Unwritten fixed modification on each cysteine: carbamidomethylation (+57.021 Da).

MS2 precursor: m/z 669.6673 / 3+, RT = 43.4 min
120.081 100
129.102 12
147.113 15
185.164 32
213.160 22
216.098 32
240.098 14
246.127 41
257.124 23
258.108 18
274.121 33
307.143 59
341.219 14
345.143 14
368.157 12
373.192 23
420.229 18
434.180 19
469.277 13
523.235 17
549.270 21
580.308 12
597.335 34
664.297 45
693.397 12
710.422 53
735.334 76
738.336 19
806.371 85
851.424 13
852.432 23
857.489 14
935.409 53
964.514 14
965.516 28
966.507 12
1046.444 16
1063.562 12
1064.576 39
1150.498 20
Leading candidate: VLQQQLFSQEAADEICK - 99%
Precursor error: +1.1 ppm
Share of listed intensity explained: 81%
Backbone bonds with an ion: 14 of 16
Source protein: Josephin-2 (JOSD2, Q8TAC2)
Residues: 32-48
Protein's organism: Homo sapiens
Precursor neutral mass: 2005.980 Da
Order taken from the database: V1-L2, S8-Q9
Fragment annotation:
120.081 100 imm. F
129.102 12 y1-H2O
147.113 15 y1
185.164 32 a2
213.160 22 b2
216.098 32 int. SQ
240.098 14 int. QE-H2O
246.127 41 int. IC-CO
257.124 23 int. QQ
258.108 18 int. QE
274.121 33 int. IC
307.143 59 y2
341.219 14 b3
345.143 14 int. SQE
368.157 12 ?
373.192 23 ?
420.229 18 y3
434.180 19 ?
469.277 13 b4
523.235 17 y9-H2O(2+)
549.270 21 y4
580.308 12 b5-NH3
597.335 34 b5
664.297 45 y5
693.397 12 b6-NH3
710.422 53 b6
735.334 76 y6
738.336 19 ?
806.371 85 y7
851.424 13 ?
852.432 23 ?
857.489 14 b7
935.409 53 y8
964.514 14 ?
965.516 28 ?
966.507 12 ?
1046.444 16 y9-NH3
1063.562 12 ?
1064.576 39 ?
1150.498 20 y10

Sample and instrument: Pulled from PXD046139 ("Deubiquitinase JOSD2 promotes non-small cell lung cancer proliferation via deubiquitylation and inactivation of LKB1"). organism=Homo sapiens. The sample: material: cell lysate affinity pull-down. Protein digestion was performed with trypsin. Spectra were recorded on Q Exactive Plus using HCD fragmentation.